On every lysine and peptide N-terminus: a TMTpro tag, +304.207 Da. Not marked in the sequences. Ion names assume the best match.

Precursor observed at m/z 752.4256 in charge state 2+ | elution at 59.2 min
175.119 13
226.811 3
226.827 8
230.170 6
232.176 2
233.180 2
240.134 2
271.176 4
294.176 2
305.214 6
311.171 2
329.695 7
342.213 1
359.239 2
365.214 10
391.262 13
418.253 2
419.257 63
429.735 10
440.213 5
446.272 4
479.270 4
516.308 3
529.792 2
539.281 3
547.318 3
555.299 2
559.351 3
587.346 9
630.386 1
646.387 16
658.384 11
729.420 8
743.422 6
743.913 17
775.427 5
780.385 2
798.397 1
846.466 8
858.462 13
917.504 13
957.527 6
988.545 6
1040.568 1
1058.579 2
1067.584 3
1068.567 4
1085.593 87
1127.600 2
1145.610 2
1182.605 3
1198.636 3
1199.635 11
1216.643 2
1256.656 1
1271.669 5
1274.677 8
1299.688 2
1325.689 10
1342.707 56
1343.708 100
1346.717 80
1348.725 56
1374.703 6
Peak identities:
175.119: y1
359.239: y3
446.272: y4
547.318: y5
646.387: y6
775.427: y7
846.466: y8
917.504: y9
988.545: y10
1085.593: y11
419.257: b1
516.308: b2
587.346: b3
658.384: b4
729.420: b5
858.462: b6
957.527: b7
1058.579: b8
1145.610: b9
1216.643: b10
271.176: y2-NH3
342.213: y3-NH3
1067.584: y11-H2O
1068.567: y11-NH3
1040.568: b8-H2O
1127.600: b9-H2O
1198.636: b10-H2O
391.262: a1
559.351: a3
630.386: a4
743.422: prec-H2O²⁺
743.913: prec-NH3²⁺
240.134: PAA internal
311.171: PAAA internal
440.213: PAAAE internal
539.281: PAAAEV internal
305.214: intact tag
Likeliest peptide: NPAAAEVTSALR
Estimated probability: 99%
Modifications: only the fixed ones
Theoretical neutral mass: 1502.8377 Da
Mass error: -0.7 ppm
Backbone bonds with an ion: 11 of 11
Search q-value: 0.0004
Observed mass: 1502.837 Da
Order not shown by the fragments: none

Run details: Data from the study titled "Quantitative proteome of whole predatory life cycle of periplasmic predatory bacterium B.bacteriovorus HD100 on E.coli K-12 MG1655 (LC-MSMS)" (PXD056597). Species of origin: Bdellovibrio bacteriovorus HD100. Digestion protease: trypsin. Instrument used: Orbitrap Fusion Lumos.